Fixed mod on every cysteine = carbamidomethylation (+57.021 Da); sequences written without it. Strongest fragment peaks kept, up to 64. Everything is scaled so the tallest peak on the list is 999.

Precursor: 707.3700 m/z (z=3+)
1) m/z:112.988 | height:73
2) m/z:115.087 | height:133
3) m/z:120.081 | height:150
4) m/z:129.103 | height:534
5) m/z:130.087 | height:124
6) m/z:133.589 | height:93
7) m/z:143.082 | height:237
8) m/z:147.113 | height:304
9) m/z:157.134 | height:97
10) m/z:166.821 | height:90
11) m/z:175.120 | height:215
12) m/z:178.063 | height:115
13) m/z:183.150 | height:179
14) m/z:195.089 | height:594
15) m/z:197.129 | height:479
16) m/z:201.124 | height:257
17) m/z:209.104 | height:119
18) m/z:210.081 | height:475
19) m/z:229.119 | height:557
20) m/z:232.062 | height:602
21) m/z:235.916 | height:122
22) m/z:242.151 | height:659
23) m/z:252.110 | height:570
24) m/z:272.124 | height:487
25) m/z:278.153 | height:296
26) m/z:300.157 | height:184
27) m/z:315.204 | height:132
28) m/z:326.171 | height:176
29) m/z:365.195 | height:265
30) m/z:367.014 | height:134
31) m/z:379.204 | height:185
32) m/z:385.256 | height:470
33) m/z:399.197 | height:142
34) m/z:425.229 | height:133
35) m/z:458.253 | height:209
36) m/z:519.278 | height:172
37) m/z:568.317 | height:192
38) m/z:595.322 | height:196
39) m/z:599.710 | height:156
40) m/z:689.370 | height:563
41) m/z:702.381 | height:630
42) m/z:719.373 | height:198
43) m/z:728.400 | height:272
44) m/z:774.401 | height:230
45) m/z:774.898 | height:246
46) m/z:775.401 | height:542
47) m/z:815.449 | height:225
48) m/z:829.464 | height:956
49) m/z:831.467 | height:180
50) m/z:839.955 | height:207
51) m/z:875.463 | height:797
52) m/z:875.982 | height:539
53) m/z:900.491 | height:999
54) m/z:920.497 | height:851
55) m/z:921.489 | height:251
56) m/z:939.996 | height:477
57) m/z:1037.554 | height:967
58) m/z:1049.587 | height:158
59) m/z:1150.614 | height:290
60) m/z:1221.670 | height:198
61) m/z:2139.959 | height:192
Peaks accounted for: 175.12 [y(1)] | 385.26 [y(3)] | 728.40 [y(6)] | 829.46 [y(7)] | 900.49 [y(8)] | 1037.55 [y(9)] | 519.28 [y(9) 2+] | 1150.61 [y(10)] | 1221.67 [y(11)] | 719.37 [y(13) 2+] | 839.96 [y(15) 2+] | 875.46 [y(16) 2+] | 940.00 [y(17) 2+] | 143.08 [b(2)] | 242.15 [b(3)] | 774.40 [y(14)-H2O 2+] | 774.90 [y(14)-NH3 2+] | 115.09 [a(2)] | 300.16 [internal AVE]
Suggested sequence: AAVEALQSQ[Deamidated]ALHATSQQPLR (confidence 0.80); AAVEALQ[Deamidated]SQALHATSQQPLR (confidence 0.10)
These differ only in where the modification sits.
From protein: Septin-8 (SEPTIN8, Q92599)
Position in protein: 403-422
Observed mass: 2119.088 Da

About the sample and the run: The biological source of the sample is Homo sapiens. Digestion protease: trypsin. Precursors were fragmented using HCD.